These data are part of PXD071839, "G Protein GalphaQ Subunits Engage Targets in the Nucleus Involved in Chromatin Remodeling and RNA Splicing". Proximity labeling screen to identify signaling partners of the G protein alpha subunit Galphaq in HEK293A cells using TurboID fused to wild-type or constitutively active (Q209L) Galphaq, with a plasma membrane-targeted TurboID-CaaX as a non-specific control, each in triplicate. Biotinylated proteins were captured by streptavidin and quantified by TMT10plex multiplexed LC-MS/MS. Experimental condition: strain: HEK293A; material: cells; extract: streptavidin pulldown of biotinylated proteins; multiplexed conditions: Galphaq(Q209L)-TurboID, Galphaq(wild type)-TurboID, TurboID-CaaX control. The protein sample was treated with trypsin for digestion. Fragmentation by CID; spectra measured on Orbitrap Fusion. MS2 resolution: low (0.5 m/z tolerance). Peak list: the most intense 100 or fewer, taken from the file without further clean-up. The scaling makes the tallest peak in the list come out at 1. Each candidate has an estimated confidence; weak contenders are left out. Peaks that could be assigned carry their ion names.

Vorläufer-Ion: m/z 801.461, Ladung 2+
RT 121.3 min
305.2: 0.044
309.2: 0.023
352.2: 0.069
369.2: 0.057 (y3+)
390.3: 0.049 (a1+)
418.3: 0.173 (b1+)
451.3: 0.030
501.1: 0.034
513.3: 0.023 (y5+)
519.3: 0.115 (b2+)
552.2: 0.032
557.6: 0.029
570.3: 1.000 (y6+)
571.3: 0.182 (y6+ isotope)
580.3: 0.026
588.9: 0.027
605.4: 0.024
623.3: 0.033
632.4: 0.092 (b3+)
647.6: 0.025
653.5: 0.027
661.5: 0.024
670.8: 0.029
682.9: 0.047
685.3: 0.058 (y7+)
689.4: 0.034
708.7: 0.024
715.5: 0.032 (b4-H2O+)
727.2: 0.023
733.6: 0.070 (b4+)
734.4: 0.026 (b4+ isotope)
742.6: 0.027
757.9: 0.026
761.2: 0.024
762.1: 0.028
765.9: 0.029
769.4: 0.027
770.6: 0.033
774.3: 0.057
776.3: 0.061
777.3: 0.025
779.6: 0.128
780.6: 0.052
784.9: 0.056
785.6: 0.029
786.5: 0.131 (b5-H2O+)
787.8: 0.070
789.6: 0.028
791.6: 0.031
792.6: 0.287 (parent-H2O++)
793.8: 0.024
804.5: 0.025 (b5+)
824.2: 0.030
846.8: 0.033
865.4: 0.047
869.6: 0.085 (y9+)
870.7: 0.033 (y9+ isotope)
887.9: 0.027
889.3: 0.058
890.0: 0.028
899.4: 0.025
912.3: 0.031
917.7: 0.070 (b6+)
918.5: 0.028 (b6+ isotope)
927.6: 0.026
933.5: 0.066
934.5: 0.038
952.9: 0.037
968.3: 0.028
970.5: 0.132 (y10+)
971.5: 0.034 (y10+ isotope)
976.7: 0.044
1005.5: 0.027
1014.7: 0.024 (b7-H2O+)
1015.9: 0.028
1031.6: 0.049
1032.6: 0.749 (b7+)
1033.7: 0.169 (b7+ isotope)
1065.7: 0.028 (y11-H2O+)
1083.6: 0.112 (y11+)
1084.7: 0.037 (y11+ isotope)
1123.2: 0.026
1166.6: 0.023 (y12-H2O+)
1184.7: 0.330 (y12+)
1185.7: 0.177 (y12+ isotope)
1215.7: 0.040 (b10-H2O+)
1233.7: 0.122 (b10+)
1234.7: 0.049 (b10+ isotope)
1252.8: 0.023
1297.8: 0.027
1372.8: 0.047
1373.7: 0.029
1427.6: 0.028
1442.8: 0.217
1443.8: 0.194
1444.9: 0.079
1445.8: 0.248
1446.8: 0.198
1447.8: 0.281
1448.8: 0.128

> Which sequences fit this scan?
(tmtpro)-LTLTALDGGSPPR
Assignment confidence: 0.99
Other possibilities: none

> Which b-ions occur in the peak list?
b1, b2, b3, b4, b5, b6, b7 and b10.

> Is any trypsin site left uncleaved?
Count: 0.